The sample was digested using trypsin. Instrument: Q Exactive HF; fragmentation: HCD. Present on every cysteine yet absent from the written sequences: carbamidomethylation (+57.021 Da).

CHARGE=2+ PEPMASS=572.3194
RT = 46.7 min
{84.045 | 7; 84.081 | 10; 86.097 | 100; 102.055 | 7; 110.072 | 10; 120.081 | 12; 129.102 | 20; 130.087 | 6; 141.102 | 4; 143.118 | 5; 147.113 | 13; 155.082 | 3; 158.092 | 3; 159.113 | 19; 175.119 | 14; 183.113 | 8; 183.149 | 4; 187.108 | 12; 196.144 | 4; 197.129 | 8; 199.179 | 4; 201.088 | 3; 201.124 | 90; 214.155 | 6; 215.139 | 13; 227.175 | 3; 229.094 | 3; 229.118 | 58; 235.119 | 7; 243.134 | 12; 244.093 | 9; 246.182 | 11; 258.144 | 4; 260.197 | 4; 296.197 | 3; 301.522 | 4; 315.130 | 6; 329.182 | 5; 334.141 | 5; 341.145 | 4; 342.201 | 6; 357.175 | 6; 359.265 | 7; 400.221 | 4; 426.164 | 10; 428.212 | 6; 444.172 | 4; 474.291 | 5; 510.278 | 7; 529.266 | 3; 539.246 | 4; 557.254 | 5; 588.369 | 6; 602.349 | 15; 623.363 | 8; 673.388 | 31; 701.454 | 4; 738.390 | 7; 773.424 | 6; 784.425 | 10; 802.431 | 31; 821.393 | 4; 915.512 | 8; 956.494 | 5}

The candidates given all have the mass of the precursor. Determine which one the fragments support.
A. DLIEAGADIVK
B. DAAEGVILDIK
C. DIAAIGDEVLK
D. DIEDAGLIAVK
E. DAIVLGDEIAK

Candidate A, DLIEAGADIVK. Matched b and y ions per candidate: 10 for A, 3 for B, 5 for C, 4 for D and 1 for E.

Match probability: 0.99
Fragment assignments:
84.045  imm. E-H2O
84.081  imm. K-NH3
86.097  imm. L/I
102.055  imm. E
129.102  y1-H2O
130.087  y1-NH3
147.113  y1
199.179  int. LI-CO
201.088  int. EA
201.124  a2
215.139  int. IE-CO
227.175  int. LI
229.118  b2
243.134  int. IE
244.093  int. GAD
246.182  y2
315.130  int. AGAD
342.201  b3
357.175  int. GADI
359.265  y3
474.291  y4
602.349  y6
673.388  y7
784.425  y8-H2O
802.431  y8
915.512  y9